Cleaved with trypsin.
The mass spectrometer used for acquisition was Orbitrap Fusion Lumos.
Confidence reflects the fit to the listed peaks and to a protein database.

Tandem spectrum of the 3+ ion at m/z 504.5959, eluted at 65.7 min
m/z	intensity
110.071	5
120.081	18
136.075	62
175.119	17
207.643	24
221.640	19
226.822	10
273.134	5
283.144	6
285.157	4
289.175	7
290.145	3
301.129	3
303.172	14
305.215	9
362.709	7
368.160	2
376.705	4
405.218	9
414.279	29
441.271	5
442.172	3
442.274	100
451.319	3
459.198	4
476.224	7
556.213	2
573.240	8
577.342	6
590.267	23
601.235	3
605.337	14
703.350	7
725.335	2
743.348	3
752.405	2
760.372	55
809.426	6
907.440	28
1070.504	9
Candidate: [TMTpro]-HYFGINWDR
Reliability: high, 99%
Modified residues: a TMTpro tag on the N-terminus
Molecular formula: C65[13C]7H99N17[15N]2O17
Intensity explained: 87%
Bonds covered: 8 of 8
Explained peaks: [(110.071, "immonium H"), (120.081, "immonium F"), (136.075, "immonium Y"), (175.119, "y1"), (221.640, "b1 2+"), (273.134, "internal-NW-CO"), (285.157, "internal-GIN"), (290.145, "y2"), (301.129, "internal-NW"), (303.172, "b2 2+"), (305.215, "intact tag"), (368.160, "internal-YFG"), (376.705, "b3 2+"), (405.218, "b4 2+"), (414.279, "a1"), (442.274, "b1"), (459.198, "y3-NH3"), (476.224, "y3"), (573.240, "y4-NH3"), (577.342, "a2"), (590.267, "y4"), (605.337, "b2"), (703.350, "y5"), (743.348, "y6-NH3"), (752.405, "b3"), (760.372, "y6"), (809.426, "b4"), (907.440, "y7"), (1070.504, "y8")]